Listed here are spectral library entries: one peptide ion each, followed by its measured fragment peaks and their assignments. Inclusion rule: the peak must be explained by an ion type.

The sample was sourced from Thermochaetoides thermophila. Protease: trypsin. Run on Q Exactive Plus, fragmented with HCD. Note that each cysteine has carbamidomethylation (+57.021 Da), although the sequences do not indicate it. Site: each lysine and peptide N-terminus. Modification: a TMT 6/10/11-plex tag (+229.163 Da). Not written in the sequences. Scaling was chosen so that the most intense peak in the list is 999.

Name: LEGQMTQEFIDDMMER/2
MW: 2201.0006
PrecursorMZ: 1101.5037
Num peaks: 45
112.086 43 R-NH3 immonium
120.080 70 F immonium
158.092 50 y(1)-NH3
175.119 402 y(1)
230.170 587 cleaved tag
287.134 67 y(2)-NH3
304.160 55 y(2)
315.258 216 a(1)
343.253 379 b(1)
418.175 69 y(3)-NH3
435.201 58 y(3)
444.301 135 a(2)
472.295 465 b(2)
529.317 138 b(3)
566.241 999 y(4)
629.380 151 a(4)
657.376 435 b(4)
664.243 54 y(5)-NH3
681.268 861 y(5)
760.421 96 a(5)
779.269 43 y(6)-NH3
788.417 305 b(5)
796.296 161 y(6)
861.466 52 a(6)
871.455 60 b(6)-H2O
889.463 267 b(6)
909.382 66 y(7)
1017.522 226 b(7)
1056.448 263 y(8)
1092.494 230 p-H2O²⁺
1092.998 391 p-NH3²⁺
1118.571 68 a(8)
1146.563 357 b(8)
1185.490 129 y(9)
1265.637 52 a(9)
1293.630 223 b(9)
1296.521 62 y(10)-NH3
1313.551 108 y(10)
1406.719 109 b(10)
1414.593 213 y(11)
1521.747 160 b(11)
1545.634 106 y(12)
1636.766 173 b(12)
1730.709 85 y(14)
1731.720 101 y(14) M+1
Certainty: 99%

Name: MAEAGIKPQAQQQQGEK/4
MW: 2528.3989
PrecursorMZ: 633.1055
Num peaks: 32
101.071 23 Q immonium
200.103 20 int. QA
226.118 96 int. PQ
230.170 138 cleaved tag
257.124 42 int. QQ
297.154 56 int. PQA
336.696 31 y(4)-H2O²⁺
361.210 22 b(1)
376.275 206 y(1)
400.725 30 y(5)-H2O²⁺
425.212 56 int. PQAQ
464.754 22 y(6)-H2O²⁺
505.317 69 y(2)
553.271 50 int. PQAQQ
561.289 54 b(3)
562.338 465 y(3)
580.348 999 b(7)²⁺
672.388 33 y(4)-H2O
673.370 92 y(4)-NH3
681.330 33 int. PQAQQQ
689.345 103 b(5)
690.399 220 y(4)
692.903 200 b(9)²⁺
728.422 201 b(10)²⁺
792.451 283 b(11)²⁺
801.427 70 y(5)-NH3
818.457 89 y(5)
856.482 125 b(12)²⁺
920.510 46 b(13)²⁺
929.485 22 y(6)-NH3
946.515 30 y(6)
1159.691 24 b(7)
Certainty: 99%

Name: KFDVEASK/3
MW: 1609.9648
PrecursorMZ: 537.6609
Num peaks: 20
230.170 237 cleaved tag
294.217 56 b(1)²⁺
367.751 33 b(2)²⁺
376.275 120 y(1)
425.264 999 b(3)²⁺
463.307 135 y(2)
474.799 93 b(4)²⁺
531.659 87 p-H2O³⁺
534.345 231 y(3)
539.319 269 b(5)²⁺
574.839 100 b(6)²⁺
587.427 24 b(1)
618.355 40 b(7)²⁺
645.378 22 y(4)-H2O
663.387 184 y(4)
762.455 355 y(5)
849.523 57 b(3)
877.483 57 y(6)
1024.551 60 y(7)
1077.635 38 b(5)
Certainty: 99%

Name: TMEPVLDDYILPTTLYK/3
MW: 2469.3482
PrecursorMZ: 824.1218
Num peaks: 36
136.075 401 Y immonium
171.113 33 int. PT-CO
181.097 31 int. PT-H2O
199.107 38 int. PT
229.118 30 int. LD
230.170 89 cleaved tag
282.144 74 int. PTT-H2O
300.154 26 int. PTT
344.144 158 int. LDD
376.275 247 y(1)
413.239 26 int. LPTT
425.238 30 int. PVLD
476.288 64 y(6)²⁺
532.830 25 y(7)²⁺
539.338 442 y(2)
540.266 63 int. PVLDD
591.300 345 b(3)
652.422 183 y(3)
688.352 36 b(4)
753.469 199 y(4)
759.426 37 a(5)
769.411 21 b(5)-H2O
787.421 567 b(5)
854.518 112 y(5)
900.502 104 b(6)
933.559 54 y(6)-H2O
951.569 999 y(6)
1015.531 102 b(7)
1064.653 152 y(7)
1130.557 744 b(8)
1177.736 30 y(8)
1265.629 35 a(9)
1293.621 356 b(9)
1378.709 23 a(10)
1406.704 143 b(10)
1519.791 67 b(11)
Certainty: 99%

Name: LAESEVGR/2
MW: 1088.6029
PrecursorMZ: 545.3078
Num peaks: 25
112.087 83 R-NH3 immonium
158.092 196 y(1)-NH3
175.119 483 y(1)
215.113 228 y(2)-NH3
230.170 499 cleaved tag
232.139 68 y(2)
314.182 76 y(3)-NH3
315.258 174 a(1)
331.208 419 y(3)
343.253 229 b(1)
414.290 120 b(2)
515.338 43 a(3)
536.301 167 p-H2O²⁺
543.333 278 b(3)
547.282 337 y(5)
612.354 79 b(4)-H2O
630.364 218 b(4)
676.323 108 y(6)
731.415 182 a(5)
741.397 89 b(5)-H2O
747.362 500 y(7)
759.407 999 b(5)
830.484 67 a(6)
858.476 278 b(6)
915.496 208 b(7)
Certainty: 99%

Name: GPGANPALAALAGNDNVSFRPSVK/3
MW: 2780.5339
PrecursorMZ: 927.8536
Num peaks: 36
230.170 797 cleaved tag
287.191 207 b(1)
340.161 94 int. PGAN
376.274 343 y(1)
441.265 116 b(3)
484.308 139 a(4)
512.302 274 b(4)
598.349 136 a(5)
626.345 999 b(5)
631.874 810 y(9)²⁺
659.427 465 y(4)
774.920 143 y(12)²⁺
794.435 405 b(7)
810.436 188 y(13)²⁺
866.980 198 y(14)²⁺
902.497 181 y(15)²⁺
907.521 301 b(8)
921.848 305 p-H2O³⁺
922.177 753 p-NH3³⁺
938.014 246 y(16)²⁺
978.553 242 b(9)
994.563 141 y(17)²⁺
995.060 219 y(17)²⁺ M+1
1032.602 177 y(7)-NH3
1049.601 328 b(10)
1062.068 126 b(20)²⁺
1078.603 508 y(19)²⁺
1162.675 133 b(11)
1203.637 84 b(23)²⁺
1233.723 98 b(12)
1248.181 231 y(23)²⁺
1262.741 159 y(9)
1519.806 128 b(15)
1548.833 152 y(12)
1619.869 150 y(13)
1620.866 165 y(13) M+1
Certainty: 99%